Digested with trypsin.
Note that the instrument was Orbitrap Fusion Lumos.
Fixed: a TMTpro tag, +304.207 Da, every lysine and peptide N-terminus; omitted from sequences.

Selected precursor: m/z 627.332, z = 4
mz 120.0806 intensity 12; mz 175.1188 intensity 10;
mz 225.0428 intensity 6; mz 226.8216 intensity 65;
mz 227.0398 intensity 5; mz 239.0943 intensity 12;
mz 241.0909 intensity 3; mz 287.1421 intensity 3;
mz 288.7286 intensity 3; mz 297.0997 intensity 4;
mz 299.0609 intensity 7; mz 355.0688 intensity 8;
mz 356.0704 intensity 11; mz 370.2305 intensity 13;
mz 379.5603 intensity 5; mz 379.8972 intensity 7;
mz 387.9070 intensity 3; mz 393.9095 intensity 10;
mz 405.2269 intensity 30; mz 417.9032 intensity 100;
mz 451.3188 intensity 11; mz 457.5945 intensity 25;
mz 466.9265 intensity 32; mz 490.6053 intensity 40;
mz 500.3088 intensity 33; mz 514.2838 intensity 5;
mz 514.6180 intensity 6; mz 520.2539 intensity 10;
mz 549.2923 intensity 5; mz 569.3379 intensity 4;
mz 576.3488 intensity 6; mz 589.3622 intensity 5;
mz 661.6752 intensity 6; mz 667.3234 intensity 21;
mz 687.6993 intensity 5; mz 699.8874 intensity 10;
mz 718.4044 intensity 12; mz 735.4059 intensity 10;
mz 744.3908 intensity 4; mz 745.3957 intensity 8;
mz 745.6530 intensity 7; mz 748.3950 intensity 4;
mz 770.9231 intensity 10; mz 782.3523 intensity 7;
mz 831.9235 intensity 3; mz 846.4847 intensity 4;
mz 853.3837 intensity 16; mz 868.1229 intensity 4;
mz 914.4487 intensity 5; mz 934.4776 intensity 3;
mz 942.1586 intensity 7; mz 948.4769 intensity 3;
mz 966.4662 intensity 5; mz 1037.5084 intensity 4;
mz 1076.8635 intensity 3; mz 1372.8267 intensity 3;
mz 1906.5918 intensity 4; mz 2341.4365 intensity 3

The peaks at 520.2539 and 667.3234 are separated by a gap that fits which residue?
The gap amounts to 147.0695; the matching residue is phenylalanine (F) at residue mass 147.0684.

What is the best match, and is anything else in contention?
FKDHDFAAIADFDMVR, 99%

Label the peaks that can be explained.
175.1188 (y1 +R), 405.2269 (y3 +MV), 520.2539 (y4 +D), 667.3234 (y5 +F), 782.3523 (y6 +D), 853.3837 (y7 +A), 966.4662 (y8 +I), 1037.5084 (y9 +A), 500.3088 (b3²⁺ +FKD), 379.5603 (b4³⁺ +H), 417.9032 (b5³⁺ +D), 699.8874 (b6²⁺ +F), 466.9265 (b6³⁺), 735.4059 (b7²⁺ +A), 490.6053 (b7³⁺), 770.9231 (b8²⁺ +A), 514.2838 (b8³⁺), 120.0806 (immonium F), 379.8972 (b4³⁺ isotope), 514.6180 (b8³⁺ isotope)

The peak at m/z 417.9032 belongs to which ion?
The ion at m/z 417.9032 is b5³⁺, corresponding to the first 5 residues (FKDHD), charge 3+.

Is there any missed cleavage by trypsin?
Yes; the enzyme missed 1, after K2.

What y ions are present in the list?
y1, y3, y4, y5, y6, y7, y8 and y9.

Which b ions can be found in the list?
b3, b4, b5, b6, b7 and b8.